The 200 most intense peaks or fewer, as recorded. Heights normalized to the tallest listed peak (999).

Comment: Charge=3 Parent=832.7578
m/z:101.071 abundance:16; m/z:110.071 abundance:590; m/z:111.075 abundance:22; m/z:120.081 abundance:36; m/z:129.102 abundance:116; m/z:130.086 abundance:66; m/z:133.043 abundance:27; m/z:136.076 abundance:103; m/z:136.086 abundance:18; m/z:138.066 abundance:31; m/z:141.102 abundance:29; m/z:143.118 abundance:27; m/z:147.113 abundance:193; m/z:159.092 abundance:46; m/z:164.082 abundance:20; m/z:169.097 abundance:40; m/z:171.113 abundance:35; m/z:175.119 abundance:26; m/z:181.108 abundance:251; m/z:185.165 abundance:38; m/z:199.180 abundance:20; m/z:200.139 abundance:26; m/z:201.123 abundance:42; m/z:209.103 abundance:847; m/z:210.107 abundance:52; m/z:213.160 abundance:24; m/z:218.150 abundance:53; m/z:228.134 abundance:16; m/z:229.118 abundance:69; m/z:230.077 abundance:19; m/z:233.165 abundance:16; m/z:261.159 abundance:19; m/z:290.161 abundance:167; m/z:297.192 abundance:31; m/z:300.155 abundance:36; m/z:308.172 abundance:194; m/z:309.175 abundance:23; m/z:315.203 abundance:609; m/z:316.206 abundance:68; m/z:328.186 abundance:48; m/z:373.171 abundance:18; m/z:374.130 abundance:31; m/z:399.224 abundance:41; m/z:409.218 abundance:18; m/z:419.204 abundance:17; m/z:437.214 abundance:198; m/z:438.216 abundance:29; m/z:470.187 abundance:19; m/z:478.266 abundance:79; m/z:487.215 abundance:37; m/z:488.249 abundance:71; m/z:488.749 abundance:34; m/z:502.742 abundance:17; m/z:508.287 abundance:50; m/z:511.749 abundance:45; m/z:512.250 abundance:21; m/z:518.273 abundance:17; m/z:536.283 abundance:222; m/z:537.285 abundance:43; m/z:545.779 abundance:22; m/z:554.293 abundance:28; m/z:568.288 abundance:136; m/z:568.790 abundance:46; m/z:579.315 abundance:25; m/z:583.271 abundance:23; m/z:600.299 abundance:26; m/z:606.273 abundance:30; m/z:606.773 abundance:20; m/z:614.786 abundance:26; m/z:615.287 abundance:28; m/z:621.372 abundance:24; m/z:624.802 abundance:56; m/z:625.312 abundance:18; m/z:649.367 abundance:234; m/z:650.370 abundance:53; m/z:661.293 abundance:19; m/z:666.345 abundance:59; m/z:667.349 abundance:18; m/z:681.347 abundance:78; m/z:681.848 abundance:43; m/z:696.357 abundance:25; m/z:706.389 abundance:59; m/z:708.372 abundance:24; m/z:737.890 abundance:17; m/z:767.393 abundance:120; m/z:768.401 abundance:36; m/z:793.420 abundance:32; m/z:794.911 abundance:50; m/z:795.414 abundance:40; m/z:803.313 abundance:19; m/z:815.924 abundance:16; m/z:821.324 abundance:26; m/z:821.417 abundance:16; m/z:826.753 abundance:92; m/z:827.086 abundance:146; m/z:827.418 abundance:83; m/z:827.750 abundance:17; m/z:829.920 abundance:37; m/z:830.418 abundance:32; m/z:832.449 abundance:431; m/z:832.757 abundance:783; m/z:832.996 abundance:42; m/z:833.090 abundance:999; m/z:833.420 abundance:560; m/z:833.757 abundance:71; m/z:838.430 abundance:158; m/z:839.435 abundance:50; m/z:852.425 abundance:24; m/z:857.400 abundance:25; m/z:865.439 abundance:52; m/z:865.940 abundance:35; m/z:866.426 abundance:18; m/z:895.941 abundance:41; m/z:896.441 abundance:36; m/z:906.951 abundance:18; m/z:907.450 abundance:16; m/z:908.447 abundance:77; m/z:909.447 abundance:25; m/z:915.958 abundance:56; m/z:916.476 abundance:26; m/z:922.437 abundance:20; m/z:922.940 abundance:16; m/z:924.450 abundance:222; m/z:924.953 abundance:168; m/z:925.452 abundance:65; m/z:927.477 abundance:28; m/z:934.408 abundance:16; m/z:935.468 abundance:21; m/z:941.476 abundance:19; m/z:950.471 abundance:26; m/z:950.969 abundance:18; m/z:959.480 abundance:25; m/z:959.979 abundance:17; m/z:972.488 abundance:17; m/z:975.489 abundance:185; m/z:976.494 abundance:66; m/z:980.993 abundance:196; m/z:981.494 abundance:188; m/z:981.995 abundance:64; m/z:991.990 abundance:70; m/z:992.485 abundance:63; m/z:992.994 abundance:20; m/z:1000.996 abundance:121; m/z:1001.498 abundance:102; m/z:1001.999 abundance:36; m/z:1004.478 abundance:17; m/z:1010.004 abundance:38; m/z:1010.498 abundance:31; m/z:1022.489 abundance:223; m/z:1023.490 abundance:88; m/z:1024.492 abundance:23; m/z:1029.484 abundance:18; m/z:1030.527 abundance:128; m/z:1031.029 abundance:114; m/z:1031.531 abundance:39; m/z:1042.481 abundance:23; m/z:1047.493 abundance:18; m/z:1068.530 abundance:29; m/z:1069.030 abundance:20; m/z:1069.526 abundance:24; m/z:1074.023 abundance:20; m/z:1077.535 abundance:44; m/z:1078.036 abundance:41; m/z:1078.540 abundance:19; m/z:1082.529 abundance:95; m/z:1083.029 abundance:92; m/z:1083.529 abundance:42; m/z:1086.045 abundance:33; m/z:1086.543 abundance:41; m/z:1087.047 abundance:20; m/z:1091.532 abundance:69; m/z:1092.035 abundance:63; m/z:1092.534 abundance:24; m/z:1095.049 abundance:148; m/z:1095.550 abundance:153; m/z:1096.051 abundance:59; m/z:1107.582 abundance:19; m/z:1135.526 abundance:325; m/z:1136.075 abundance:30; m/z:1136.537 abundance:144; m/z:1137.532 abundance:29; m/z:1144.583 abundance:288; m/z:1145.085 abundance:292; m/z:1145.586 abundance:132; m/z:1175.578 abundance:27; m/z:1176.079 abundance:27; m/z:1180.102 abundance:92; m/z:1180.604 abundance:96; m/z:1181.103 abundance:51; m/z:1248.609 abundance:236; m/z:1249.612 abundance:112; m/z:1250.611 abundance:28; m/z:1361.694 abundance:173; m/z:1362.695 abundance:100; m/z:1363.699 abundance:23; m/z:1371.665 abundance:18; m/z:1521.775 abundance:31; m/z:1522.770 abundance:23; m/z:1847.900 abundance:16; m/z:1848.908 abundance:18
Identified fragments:
147.113	y(1)
218.150	y(2)
315.203	y(3)
478.266	y(4)
579.315	y(5)
290.161	y(5)(2+)
666.345	y(6)
767.393	y(7)
838.430	y(8)
975.489	y(9)
488.249	y(9)(2+)
1135.526	y(10)
1248.609	y(11)
624.802	y(11)(2+)
1361.694	y(12)
681.347	y(12)(2+)
737.890	y(13)(2+)
794.911	y(14)(2+)
852.425	y(15)(2+)
895.941	y(16)(2+)
1847.900	y(17)
924.450	y(17)(2+)
980.993	y(18)(2+)
1030.527	y(19)(2+)
1095.049	y(20)(2+)
1144.583	y(21)(2+)
1180.102	y(22)(2+)
209.103	b(2)
308.172	b(3)
437.214	b(4)
536.283	b(5)
649.367	b(6)
706.389	b(7)
793.420	b(8)
908.447	b(9)
1022.489	b(10)
511.749	b(10)(2+)
568.288	b(11)(2+)
1521.775	b(14)
829.920	b(15)(2+)
865.439	b(16)(2+)
915.958	b(17)(2+)
959.480	b(18)(2+)
1010.004	b(19)(2+)
1091.532	b(20)(2+)
1175.578	b(22)(2+)
129.102	y(1)-18
130.086	y(1)-17
200.139	y(2)-18
201.123	y(2)-17
297.192	y(3)-18
972.488	y(18)-17(2+)
1086.045	y(20)-18(2+)
1136.075	y(21)-17(2+)
419.204	b(4)-18
518.273	b(5)-18
1004.478	b(10)-18
502.742	b(10)-18(2+)
906.951	b(17)-18(2+)
950.471	b(18)-18(2+)
1000.996	b(19)-18(2+)
1082.529	b(20)-18(2+)
181.108	a(2)
409.218	a(4)
508.287	a(5)
621.372	a(6)
826.753	parent-18(3+)
832.757	parent(3+)
141.102	internal PA-28
143.118	internal AV-28
169.097	internal PA
171.113	internal AV
185.165	internal VL-28
213.160	internal VL
228.134	internal NI
229.118	internal VE
230.077	internal DN
300.155	internal AVE
328.186	internal VEV
373.171	internal LGSD
374.130	internal GSDN
399.224	internal AVEV
110.071	Imm-H
133.043	Imm-C(cam)
136.076	Imm-Y
111.075	Imm-H isotope
210.107	b(2) isotope
309.175	b(3) isotope
316.206	y(3) isotope
438.216	b(4) isotope
488.749	y(9)(2+) isotope
512.250	b(10)(2+) isotope
537.285	b(5) isotope
568.790	b(11)(2+) isotope
650.370	b(6) isotope
667.349	y(6) isotope
681.848	y(12)(2+) isotope
768.401	y(7) isotope
795.414	y(14)(2+) isotope
827.086	parent-18(3+) isotope
827.418	parent-18(3+) 2nd isotope
827.750	parent-18(3+) 3rd isotope
830.418	b(15)(2+) isotope
833.090	parent(3+) isotope
833.420	parent(3+) 2nd isotope
833.757	parent(3+) 3rd isotope
839.435	y(8) isotope
865.940	b(16)(2+) isotope
896.441	y(16)(2+) isotope
907.450	b(17)-18(2+) isotope
909.447	b(9) isotope
924.953	y(17)(2+) isotope
925.452	y(17)(2+) 2nd isotope
950.969	b(18)-18(2+) isotope
959.979	b(18)(2+) isotope
976.494	y(9) isotope
981.494	y(18)(2+) isotope
981.995	y(18)(2+) 2nd isotope
1001.498	b(19)-18(2+) isotope
1001.999	b(19)-18(2+) 2nd isotope
1010.498	b(19)(2+) isotope
1023.490	b(10) isotope
1024.492	b(10) 2nd isotope
1031.029	y(19)(2+) isotope
1031.531	y(19)(2+) 2nd isotope
1083.029	b(20)-18(2+) isotope
1083.529	b(20)-18(2+) 2nd isotope
1086.543	y(20)-18(2+) isotope
1087.047	y(20)-18(2+) 2nd isotope
1092.035	b(20)(2+) isotope
1092.534	b(20)(2+) 2nd isotope
1095.550	y(20)(2+) isotope
1096.051	y(20)(2+) 2nd isotope
1136.537	y(10) isotope
1137.532	y(10) 2nd isotope
1145.085	y(21)(2+) isotope
1145.586	y(21)(2+) 2nd isotope
1176.079	b(22)(2+) isotope
1180.604	y(22)(2+) isotope
1181.103	y(22)(2+) 2nd isotope
1249.612	y(11) isotope
1250.611	y(11) 2nd isotope
1362.695	y(12) isotope
1363.699	y(12) 2nd isotope
1522.770	b(14) isotope
1848.908	y(17) isotope
Interpretation: HAVEVLGSDNILLC(+57.02)HATSTYPAK (prob. 99%)
Modifications: carbamidomethylation on C14 | Calculated mass: 2495.2479 Da | Precursor error: +1.5 ppm | Intensity explained: 89% | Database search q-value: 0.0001 | Order taken from the database: none

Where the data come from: Proteolysis: trypsin. These are HCD spectra acquired on Orbitrap Exploris 480.